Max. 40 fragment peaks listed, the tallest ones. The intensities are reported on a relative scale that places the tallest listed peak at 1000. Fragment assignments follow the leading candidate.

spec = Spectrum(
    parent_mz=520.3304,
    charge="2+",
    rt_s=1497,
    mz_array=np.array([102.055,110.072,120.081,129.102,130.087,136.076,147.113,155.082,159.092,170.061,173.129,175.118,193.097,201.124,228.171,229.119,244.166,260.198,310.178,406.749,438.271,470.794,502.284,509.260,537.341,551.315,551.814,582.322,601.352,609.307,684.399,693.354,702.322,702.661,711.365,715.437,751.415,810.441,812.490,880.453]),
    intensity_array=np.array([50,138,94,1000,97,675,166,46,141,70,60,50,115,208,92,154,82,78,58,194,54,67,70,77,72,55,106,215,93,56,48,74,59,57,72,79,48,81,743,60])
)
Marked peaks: 102.055 = imm(E), 129.102 = y1-H2O, 130.087 = y1-NH3, 147.113 = y1, 228.171 = b2, 406.749 = y8++, 438.271 = b9-H2O++, 470.794 = y9++, 537.341 = internal PGLGLV, 715.437 = y7, 812.490 = y8
Proposed peptide: VKPGLGLVEK, fairly high, 85%
Modified residues: none
Monoisotopic mass: 1038.6437 Da
Error: +2.4 ppm
Bonds covered: 4 of 9
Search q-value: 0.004
Protein match: Coenzyme F420 hydrogenase subunit beta (fruB, Q6LXG6)
Residues: 248-257
Protein's organism: Methanococcus maripaludis

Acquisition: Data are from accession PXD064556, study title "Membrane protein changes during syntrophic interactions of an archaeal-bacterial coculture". The study covers Nitratidesulfovibrio vulgaris str. Hildenborough and Methanococcus maripaludis S2. Recorded for this sample: treatment: monoculture; material: whole cells; medium: CCMA medium, anaerobic, 37 °C; time: stationary phase. Enzymatic digestion was performed using trypsin. These are HCD spectra acquired on Orbitrap Exploris 480.